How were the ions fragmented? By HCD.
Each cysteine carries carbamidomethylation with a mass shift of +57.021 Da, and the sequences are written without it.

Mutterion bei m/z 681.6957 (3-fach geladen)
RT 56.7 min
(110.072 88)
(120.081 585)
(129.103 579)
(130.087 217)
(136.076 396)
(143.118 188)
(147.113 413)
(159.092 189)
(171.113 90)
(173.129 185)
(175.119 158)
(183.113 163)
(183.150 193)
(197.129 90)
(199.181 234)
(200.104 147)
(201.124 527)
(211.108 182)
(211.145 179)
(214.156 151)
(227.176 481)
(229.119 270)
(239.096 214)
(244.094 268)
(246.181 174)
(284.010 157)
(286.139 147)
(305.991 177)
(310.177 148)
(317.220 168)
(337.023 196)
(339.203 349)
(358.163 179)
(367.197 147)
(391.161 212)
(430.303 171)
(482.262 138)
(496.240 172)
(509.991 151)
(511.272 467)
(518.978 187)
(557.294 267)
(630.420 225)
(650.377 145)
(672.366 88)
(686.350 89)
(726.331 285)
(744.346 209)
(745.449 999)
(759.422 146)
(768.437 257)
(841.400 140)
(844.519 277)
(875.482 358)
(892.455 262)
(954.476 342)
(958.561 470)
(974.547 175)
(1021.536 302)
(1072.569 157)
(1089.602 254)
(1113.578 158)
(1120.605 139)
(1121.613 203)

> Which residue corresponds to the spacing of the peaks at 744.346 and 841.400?
For a gap of 97.054, the match is proline (P), with residue mass 97.053.

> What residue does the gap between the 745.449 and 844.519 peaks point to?
The gap amounts to 99.070; the matching residue is valine (V) at residue mass 99.068.

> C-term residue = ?
The residue is lysine (K).

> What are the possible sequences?
EVGVEETPLMNVDSILAVK (high)

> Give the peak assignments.
y1: 147.113
y2: 246.181
y3: 317.220
y4: 430.303
y6: 630.420
y7: 745.449
y8: 844.519
y9: 958.561
y10: 1089.602
y12(2+): 650.377
b2: 229.119
b3: 286.139
b7: 744.346
b8: 841.400
b9: 954.476
y1-H2O: 129.103
y1-NH3: 130.087
y10-NH3: 1072.569
b2-H2O: 211.108
b4-H2O: 367.197
b5-H2O: 496.240
b7-H2O: 726.331
a2: 201.124
internal VEE: 358.163

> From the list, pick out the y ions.
y1, y2, y3, y4, y6, y7, y8, y9, y10 and y12.

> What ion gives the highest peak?
For m/z 745.449, the assignment is y7: the last 7 residues (DSILAVK), charge 1+.

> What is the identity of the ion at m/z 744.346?
m/z 744.346 = b7; the first 7 residues (EVGVEET), charge 1+.

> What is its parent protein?
Interferon alpha-21 (IFNA21, P01568), residues 126 to 144.